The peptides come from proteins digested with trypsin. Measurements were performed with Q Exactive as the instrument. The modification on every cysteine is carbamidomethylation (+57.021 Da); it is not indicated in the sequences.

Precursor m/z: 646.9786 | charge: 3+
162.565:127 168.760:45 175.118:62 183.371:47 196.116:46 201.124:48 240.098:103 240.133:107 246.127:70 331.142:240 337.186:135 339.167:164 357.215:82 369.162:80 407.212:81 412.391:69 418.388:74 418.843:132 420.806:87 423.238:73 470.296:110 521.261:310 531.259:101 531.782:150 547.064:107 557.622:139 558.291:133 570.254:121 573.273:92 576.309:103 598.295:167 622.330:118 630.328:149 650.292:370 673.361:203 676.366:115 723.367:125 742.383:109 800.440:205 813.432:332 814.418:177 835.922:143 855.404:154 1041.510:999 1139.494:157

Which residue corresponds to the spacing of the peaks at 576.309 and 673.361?
The gap equals 97.052 and corresponds to proline (P), which has a residue mass of 97.053.

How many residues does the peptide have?
Its length is 17 residues.

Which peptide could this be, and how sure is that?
{"GLCLEKVPMAS(ph)PSLSNR": "99%"}

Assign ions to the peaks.
175.118 y1, 201.124 int. SL, 331.142 b3, 337.186 y6²⁺, 357.215 int. EKV, 407.212 y8-H3PO4²⁺, 470.296 int. LEKV, 521.261 y10-H3PO4²⁺, 531.259 int. CLEK, 558.291 y5-H2O, 570.254 y10²⁺, 573.273 b5, 576.309 y5, 673.361 y6, 742.383 y7-H3PO4, 800.440 b7, 813.432 y8-H3PO4, 835.922 y15-H3PO4²⁺, 1041.510 y10-H3PO4, 1139.494 y10

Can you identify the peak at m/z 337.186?
m/z 337.186 represents y6²⁺, namely the last 6 residues (PSLSNR), charge 2+.

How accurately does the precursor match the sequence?
The m/z should be 646.9774 in theory, so the error is +1.8 ppm.